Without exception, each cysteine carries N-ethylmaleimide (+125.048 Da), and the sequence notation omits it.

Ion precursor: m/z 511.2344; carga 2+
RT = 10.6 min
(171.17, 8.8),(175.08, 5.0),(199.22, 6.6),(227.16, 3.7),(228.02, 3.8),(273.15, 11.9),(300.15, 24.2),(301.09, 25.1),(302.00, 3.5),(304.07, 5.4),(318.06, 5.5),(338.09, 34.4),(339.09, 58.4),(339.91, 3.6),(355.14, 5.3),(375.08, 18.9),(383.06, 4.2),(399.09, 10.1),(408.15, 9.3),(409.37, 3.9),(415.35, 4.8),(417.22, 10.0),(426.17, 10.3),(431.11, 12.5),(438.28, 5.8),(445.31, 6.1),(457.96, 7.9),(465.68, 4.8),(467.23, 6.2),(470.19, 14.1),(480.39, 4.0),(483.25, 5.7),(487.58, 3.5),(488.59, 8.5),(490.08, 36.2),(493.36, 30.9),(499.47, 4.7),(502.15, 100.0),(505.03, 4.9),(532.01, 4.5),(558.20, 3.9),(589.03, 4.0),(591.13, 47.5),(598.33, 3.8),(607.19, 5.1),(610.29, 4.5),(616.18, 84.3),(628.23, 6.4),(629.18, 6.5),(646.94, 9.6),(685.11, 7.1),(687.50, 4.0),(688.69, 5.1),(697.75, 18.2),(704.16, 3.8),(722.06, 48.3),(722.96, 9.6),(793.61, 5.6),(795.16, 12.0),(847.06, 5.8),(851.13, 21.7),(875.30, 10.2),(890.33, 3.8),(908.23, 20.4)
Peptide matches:
#1 LGEMTDAER | confident, 99%
PTMs: none
Calculated monoisotopic mass: 1020.4546 Da
Precursor error: -0.4 ppm
Explained intensity: 44%
Order not fixed by the main ion series: none
Annotated peaks: {"y1+": 175.08, "y2+": 304.07, "y3+": 375.08, "y4+": 490.08, "y5+": 591.13, "y6+": 722.06, "y7+": 851.13, "y7++": 426.17, "y8+": 908.23, "b2+": 171.17, "b3+": 300.15, "b4+": 431.11, "y6-H2O+": 704.16, "y7-H2O++": 417.22, "y8-H2O+": 890.33, "b6-H2O+": 629.18, "precursor-H2O++": 502.15, "y6+ isotope": 722.96}

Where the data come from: Protease: trypsin. Tandem mass spectra were obtained on Orbitrap Fusion Lumos by means of CID fragmentation. The fragment scans are low resolution (about ±0.5 m/z).